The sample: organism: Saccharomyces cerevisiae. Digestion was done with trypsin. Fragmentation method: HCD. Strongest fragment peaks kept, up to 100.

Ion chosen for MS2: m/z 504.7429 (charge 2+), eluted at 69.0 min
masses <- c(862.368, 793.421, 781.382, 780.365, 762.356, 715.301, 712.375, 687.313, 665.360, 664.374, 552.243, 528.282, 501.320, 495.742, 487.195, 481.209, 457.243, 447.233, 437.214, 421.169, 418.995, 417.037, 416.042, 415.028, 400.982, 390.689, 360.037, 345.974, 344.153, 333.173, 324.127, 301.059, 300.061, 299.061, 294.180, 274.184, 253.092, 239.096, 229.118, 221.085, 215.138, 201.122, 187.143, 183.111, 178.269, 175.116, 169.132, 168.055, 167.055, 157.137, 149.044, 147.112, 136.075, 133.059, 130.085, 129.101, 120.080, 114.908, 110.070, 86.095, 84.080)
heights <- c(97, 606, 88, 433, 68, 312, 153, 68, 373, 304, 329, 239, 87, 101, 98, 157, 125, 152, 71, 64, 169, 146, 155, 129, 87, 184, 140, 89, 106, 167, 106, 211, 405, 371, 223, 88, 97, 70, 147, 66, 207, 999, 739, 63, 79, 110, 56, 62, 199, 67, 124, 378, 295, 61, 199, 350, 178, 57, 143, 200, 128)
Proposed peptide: DLDHAYFK (confidence 99%)
Modified residues: none
Molecular formula: C47H65N11O14
Calculated monoisotopic mass: 1007.4712 Da
Error: +0.0 ppm
Share of listed intensity explained: 51%
Observed mass: 1007.471 Da
Order taken from the database: none
Ion assignments: [(201.122, "a2"), (780.365, "y6"), (147.112, "y1"), (129.101, "y1-H2O"), (552.243, "b5"), (715.301, "b6"), (136.075, "immonium Y"), (528.282, "y4"), (294.180, "y2"), (86.095, "immonium L/I"), (130.085, "y1-NH3"), (390.689, "y6^2"), (120.080, "immonium F"), (333.173, "y5^2"), (481.209, "b4"), (447.233, "y7^2"), (229.118, "b2"), (110.070, "immonium H"), (84.080, "immonium K-NH3"), (457.243, "y3"), (324.127, "int. DHA"), (495.742, "precursor-H2O^2"), (487.195, "int. DHAY"), (862.368, "b7"), (253.092, "int. DH"), (437.214, "int. LDHA"), (762.356, "y6-H2O")]